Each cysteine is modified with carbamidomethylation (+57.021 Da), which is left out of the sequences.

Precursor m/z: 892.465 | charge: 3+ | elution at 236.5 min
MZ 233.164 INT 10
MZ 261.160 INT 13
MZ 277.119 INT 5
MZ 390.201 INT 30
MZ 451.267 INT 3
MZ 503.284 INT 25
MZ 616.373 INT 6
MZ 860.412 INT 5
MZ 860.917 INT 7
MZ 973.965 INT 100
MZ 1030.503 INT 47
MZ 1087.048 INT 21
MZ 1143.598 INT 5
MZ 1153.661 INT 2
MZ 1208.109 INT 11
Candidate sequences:
  IFELILPEPNRGDFEELPDYLR	highly likely, 90%
Mods: none
Molecular formula: C124H187N29O37
Share of listed intensity explained: 97%
Backbone bonds with an ion: 7 of 21
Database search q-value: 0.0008
Protein's organism: Pseudomonas putida
Neutral mass: 2674.373 Da
Identified fragments:
MZ 233.164 INT 10 (a2)
MZ 261.160 INT 13 (b2)
MZ 277.119 INT 5 (int FE)
MZ 390.201 INT 30 (b3)
MZ 451.267 INT 3 (y3)
MZ 503.284 INT 25 (b4)
MZ 616.373 INT 6 (b5)
MZ 860.412 INT 5 (unknown)
MZ 860.917 INT 7 (y14^2)
MZ 973.965 INT 100 (y16^2)
MZ 1030.503 INT 47 (y17^2)
MZ 1087.048 INT 21 (y18^2)
MZ 1143.598 INT 5 (y19^2)
MZ 1153.661 INT 2 (unknown)
MZ 1208.109 INT 11 (y20^2)

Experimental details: Sample from Pseudomonas putida KT2440. Recorded for this sample: strain: PaW85 (KT2440 isogenic); material: whole cells; genotype: wild type; medium: M9 glucose + casamino acids; time: mid-log phase. Proteolytic enzyme: trypsin. Data acquired on LTQ Orbitrap XL.